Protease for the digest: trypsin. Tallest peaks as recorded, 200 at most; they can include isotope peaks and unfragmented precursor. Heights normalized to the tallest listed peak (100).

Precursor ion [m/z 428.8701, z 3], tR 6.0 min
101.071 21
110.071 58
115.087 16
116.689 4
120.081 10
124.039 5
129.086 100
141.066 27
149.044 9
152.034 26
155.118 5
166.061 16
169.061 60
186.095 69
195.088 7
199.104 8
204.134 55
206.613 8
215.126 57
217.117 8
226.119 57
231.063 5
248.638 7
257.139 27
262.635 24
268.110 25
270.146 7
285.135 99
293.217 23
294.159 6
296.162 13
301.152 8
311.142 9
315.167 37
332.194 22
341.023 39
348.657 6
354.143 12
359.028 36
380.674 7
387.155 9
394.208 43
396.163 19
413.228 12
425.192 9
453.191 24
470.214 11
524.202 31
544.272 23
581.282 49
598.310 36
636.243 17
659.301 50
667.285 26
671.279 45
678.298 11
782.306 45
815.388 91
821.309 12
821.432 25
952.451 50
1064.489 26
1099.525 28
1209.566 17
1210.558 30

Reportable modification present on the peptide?
None to report.

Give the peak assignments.
m/z 204.13: y2 +GK
m/z 332.19: y3 +Q
m/z 215.13: y4++ +P
m/z 544.27: y5 +D
m/z 659.30: y6 +D
m/z 815.39: y8 +GV
m/z 952.45: y9 +H
m/z 1099.53: y10 +F
m/z 470.21: b4
m/z 315.17: y3-NH3
m/z 206.61: y4-NH3++
m/z 1209.57: y11-H2O
m/z 1210.56: y11-NH3
m/z 169.06: b2-NH3
m/z 453.19: b4-NH3
m/z 294.16: int. HGV
m/z 101.07: Imm-Q
m/z 110.07: Imm-H
m/z 120.08: Imm-F

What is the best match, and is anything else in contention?
1. GQFHGVDDPQGK, probability 99%

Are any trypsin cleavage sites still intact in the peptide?
There are none.

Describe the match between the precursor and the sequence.
Theoretical m/z 428.8704; mass error -0.8 ppm.

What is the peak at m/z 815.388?
m/z 815.388 is identified as y8, representing the last 8 residues (GVDDPQGK), charge 1+.